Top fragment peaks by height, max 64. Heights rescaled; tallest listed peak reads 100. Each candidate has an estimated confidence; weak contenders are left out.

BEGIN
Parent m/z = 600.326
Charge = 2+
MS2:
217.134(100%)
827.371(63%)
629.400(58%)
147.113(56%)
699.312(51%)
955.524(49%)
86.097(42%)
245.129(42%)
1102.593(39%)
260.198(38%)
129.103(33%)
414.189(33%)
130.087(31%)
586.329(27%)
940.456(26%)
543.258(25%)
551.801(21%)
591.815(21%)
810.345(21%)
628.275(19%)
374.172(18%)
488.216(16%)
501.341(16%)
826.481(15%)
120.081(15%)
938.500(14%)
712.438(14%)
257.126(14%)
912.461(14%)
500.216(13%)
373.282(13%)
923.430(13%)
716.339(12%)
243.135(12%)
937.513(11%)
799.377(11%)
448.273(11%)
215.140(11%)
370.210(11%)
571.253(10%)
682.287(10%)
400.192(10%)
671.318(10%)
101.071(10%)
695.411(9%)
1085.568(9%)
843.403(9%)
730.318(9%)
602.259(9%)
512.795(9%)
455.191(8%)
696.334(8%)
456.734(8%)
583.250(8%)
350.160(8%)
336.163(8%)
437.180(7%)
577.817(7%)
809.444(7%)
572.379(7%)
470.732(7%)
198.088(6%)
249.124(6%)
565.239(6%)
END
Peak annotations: none made
Top candidate: not identified
Neutral mass: 1198.637 Da

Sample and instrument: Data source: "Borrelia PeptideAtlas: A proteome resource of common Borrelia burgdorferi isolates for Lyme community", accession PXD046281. Sample origin: Borreliella burgdorferi.